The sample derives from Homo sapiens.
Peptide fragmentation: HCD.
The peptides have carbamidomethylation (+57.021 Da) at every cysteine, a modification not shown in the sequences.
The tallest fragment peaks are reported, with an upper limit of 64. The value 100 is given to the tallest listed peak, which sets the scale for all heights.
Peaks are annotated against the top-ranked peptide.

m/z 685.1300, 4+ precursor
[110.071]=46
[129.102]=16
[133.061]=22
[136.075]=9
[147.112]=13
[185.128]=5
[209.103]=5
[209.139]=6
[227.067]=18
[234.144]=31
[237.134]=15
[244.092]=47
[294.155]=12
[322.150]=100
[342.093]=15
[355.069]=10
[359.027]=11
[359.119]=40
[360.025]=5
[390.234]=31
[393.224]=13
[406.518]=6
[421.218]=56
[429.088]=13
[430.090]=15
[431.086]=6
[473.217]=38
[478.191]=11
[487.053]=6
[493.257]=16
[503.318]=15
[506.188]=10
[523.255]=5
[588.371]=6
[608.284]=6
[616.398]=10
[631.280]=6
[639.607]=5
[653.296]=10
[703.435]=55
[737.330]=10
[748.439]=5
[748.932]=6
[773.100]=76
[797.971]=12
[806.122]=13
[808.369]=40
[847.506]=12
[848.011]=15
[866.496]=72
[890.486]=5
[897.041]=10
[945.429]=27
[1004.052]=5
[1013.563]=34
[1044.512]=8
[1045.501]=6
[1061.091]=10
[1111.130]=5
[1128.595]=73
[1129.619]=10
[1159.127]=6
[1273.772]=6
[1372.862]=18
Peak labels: 322.15: b3; 773.10: y22+++; 421.22: b4; 110.07: immonium H; 808.37: y8; 473.22: y9++; 234.14: y2; 945.43: y9; 493.26: y5; 129.10: y1-H2O; 237.13: int. HV; 848.01: b16++ M+1; 806.12: y23+++; 393.22: a4; 147.11: y1; 847.51: b16++; 294.16: a3; 797.97: b15++; 737.33: y7; 897.04: b17++; 209.14: int. HV-CO; 608.28: y6; 209.10: int. AH; 748.44: b14++
Call: [Acetyl]-AAHVPTLQVLRPGLVVVHAEDGTTSK
Estimated confidence: 0.90
PTMs: acetylation on the N-terminus
Theoretical neutral mass: 2736.4923 Da
Precursor mass error: -0.5 ppm
Bond coverage: 12 of 25
Organism: Homo sapiens
Order not fixed by the main ion series: A1-H3, P5-L14, G22-T24